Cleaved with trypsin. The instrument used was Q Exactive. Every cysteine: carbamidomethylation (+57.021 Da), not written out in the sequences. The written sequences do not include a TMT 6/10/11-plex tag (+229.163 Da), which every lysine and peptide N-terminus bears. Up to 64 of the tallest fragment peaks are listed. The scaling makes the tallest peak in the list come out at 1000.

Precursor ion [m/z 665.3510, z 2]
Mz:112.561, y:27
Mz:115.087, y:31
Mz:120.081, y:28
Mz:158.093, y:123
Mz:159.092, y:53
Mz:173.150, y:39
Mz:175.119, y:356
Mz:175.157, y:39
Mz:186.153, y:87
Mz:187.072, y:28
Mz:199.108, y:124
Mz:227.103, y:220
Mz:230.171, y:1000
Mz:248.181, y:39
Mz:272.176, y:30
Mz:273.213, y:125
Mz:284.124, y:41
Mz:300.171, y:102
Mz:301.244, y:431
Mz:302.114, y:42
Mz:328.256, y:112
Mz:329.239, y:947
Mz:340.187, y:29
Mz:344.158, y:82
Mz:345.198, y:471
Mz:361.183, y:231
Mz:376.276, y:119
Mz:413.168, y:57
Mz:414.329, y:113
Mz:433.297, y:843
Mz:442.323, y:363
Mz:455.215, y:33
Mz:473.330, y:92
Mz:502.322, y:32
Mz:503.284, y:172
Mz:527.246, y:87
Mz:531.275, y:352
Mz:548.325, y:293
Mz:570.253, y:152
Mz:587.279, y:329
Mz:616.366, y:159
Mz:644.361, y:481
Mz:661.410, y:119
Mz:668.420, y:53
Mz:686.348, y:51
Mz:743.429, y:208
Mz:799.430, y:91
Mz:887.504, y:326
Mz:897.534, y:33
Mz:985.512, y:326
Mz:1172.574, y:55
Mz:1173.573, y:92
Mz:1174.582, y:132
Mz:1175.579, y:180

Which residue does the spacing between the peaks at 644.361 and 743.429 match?
Gap of 99.068 observed, consistent with residue mass 99.068 for valine (V).

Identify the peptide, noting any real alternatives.
* DWLVPEGER, 0.99

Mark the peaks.
tag ion at 230.17, b3 at 644.36, b1 at 345.20, y1 at 175.12, b2 at 531.28, y5 at 587.28, y8 at 985.51, y3 at 361.18, b4 at 743.43, a2 at 503.28, a3 at 616.37, y5-NH3 at 570.25, y1-NH3 at 158.09, y7 at 799.43, y3-NH3 at 344.16, internal-PEGE at 413.17, immonium W at 159.09, y6 at 686.35, internal-PEG at 284.12

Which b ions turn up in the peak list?
b1, b2, b3 and b4.

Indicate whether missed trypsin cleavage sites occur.
No, none.